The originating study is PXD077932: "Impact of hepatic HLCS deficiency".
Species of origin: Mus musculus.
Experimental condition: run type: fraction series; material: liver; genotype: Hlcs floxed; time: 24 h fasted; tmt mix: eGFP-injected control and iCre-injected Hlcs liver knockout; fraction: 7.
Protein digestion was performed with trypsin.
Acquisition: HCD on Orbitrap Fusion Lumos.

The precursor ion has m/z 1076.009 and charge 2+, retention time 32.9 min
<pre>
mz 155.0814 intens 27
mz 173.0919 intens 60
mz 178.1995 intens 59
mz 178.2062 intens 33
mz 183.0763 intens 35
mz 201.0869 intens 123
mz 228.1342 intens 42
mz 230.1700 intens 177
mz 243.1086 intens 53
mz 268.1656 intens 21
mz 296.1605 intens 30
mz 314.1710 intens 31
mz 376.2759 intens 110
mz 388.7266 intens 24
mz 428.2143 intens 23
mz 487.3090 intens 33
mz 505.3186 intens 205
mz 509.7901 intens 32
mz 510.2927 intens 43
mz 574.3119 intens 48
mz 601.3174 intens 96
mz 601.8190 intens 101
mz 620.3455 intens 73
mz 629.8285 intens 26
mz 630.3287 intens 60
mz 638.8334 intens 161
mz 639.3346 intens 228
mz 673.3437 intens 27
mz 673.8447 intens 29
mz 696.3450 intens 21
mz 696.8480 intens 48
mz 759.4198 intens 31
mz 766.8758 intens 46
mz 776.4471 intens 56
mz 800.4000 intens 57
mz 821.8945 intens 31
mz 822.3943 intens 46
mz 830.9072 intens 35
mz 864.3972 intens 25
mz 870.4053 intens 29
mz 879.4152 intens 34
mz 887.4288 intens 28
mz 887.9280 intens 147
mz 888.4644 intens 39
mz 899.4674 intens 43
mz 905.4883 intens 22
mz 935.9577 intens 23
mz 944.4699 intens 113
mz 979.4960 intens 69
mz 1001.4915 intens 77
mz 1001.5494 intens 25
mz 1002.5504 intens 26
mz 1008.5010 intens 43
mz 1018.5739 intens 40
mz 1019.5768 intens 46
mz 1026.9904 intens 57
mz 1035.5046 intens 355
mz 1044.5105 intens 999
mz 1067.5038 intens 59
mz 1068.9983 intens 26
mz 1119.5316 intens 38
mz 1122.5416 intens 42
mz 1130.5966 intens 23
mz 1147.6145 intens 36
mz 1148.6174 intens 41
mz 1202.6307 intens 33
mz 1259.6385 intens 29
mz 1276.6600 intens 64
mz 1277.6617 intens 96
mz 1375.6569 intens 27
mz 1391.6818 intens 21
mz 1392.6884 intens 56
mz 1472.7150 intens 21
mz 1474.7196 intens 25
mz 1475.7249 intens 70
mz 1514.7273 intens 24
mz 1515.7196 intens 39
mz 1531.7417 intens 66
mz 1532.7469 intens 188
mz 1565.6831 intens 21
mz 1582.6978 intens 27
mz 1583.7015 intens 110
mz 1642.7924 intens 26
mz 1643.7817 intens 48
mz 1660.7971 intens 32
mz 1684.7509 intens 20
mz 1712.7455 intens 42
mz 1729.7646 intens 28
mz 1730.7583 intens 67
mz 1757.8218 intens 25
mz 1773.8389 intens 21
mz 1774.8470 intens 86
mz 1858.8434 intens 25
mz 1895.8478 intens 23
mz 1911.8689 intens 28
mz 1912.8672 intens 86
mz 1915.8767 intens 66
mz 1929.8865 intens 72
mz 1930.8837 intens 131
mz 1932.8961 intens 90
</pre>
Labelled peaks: y1 376.2759, y2 505.3186, y3 620.3455, y4 776.4471, y5 905.4883, y6 1018.5739, y7 1147.6145, y8 1276.6600, y8²⁺ 638.8334, y9 1391.6818, y9²⁺ 696.3450, b2 201.0869, b3 314.1710, b4 428.2143, y2-H2O 487.3090, y4-NH3 759.4198, y5-NH3 888.4644, y6-NH3 1001.5494, y7-NH3 1130.5966, y8-NH3 1259.6385, y8-H2O²⁺ 629.8285, y10-CH4SO 1474.7196, y11-CH4SO 1531.7417, y13-CH4SO 1773.8389, b2-H2O 183.0763, b3-H2O 296.1605, b14-CH4SO 1582.6978, a2 173.0919, prec-NH3²⁺ 1067.5038, whole tag 230.1700, y8²⁺+i 639.3346, y6-NH3+i 1002.5504, y6+i 1019.5768, y7+i 1148.6174, y8+i 1277.6617
Sequence: EAINQGM[Oxidation]DEELERDEK[TMT6plex] (0.99)
Explained intensity: 32% | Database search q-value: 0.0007 | Taxon: Mus musculus | Order taken from the database: E1-A2, Q5-M7